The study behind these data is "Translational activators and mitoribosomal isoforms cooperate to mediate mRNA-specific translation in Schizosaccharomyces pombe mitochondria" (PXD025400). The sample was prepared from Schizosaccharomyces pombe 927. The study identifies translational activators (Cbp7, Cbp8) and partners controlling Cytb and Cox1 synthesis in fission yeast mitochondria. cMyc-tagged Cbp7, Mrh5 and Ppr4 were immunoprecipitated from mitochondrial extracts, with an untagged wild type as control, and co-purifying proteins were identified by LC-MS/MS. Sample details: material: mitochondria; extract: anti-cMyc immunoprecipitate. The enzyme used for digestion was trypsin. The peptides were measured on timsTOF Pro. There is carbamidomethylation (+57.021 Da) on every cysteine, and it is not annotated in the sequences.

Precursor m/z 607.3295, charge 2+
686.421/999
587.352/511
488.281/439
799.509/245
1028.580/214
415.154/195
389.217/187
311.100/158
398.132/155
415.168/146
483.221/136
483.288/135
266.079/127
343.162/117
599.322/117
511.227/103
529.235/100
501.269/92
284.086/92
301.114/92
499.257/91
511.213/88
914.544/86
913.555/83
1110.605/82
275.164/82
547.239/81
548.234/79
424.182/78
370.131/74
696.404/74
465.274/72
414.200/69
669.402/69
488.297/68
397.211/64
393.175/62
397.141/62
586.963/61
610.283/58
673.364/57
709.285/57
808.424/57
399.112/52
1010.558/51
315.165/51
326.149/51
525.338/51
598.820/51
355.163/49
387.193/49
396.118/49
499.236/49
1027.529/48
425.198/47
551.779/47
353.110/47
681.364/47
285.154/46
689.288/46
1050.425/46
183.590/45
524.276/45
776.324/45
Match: NADNIVVVNAGK
Certainty: 0.99
Lower-ranked matches: none found
Modifications: none
Precursor error: -1.5 ppm
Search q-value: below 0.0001
Protein's organism: Schizosaccharomyces pombe
Measured neutral mass: 1212.644 Da
Annotation: y4 at 389.217, y5 +V at 488.281, y6 +V at 587.352, y7 +V at 686.421, y8 +I at 799.509, y9 +N at 913.555, y10 +D at 1028.580, b3 +NAD at 301.114, b4 +N at 415.154, y7-NH3 at 669.402, y10-H2O at 1010.558, b3-NH3 at 284.086, b4-H2O at 397.141, b4-NH3 at 398.132, b5-NH3 at 511.213, b6-NH3 at 610.283, b8-NH3 at 808.424, parent-NH3++ at 598.820, int(VNA) at 285.154, int(DNI) at 343.162, int(ADNI) at 414.200